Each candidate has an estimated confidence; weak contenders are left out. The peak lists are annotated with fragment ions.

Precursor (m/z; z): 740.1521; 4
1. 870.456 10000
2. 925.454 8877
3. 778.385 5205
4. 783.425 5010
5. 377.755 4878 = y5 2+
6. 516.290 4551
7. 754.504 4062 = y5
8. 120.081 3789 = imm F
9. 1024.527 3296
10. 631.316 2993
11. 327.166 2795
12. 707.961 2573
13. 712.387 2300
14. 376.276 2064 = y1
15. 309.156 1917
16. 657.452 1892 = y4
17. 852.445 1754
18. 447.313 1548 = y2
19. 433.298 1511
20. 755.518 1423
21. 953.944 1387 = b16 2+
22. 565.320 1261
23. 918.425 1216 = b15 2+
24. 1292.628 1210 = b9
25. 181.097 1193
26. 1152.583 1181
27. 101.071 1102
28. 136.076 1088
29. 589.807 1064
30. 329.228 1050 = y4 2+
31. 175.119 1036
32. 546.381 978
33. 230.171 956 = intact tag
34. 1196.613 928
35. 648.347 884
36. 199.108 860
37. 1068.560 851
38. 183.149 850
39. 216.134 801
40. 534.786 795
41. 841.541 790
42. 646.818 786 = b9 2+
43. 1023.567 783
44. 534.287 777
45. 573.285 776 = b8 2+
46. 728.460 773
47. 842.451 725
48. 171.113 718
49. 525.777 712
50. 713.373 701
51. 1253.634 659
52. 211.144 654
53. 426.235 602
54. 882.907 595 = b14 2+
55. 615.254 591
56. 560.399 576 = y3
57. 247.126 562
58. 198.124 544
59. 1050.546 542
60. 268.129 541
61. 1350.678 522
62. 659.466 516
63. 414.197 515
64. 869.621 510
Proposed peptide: (+229.16)-HGPDTFFNFPGC(+57.02)SAAAIALPPIAK(+229.16), 90%
PTMs: a TMT 6/10/11-plex tag on the N-terminus, carbamidomethylation on C12 and a TMT 6/10/11-plex tag on K24; Monoisotopic mass: 2956.5675 Da; Matched intensity: 25%; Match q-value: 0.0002; Protein: Neurobeachin (Nbea, A0A8I6AP41); Precursor neutral mass: 2956.579 Da; Order not shown by the fragments: H1-N8, P10-A14, I17-L19

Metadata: Source organism: Rattus norvegicus. The sample: material: adenohypophysis; multiplexed conditions: negative control and GnRH (gonadorelin) treated. Digestion enzyme: trypsin. MS2 spectra: HCD, acquired on Q Exactive HF.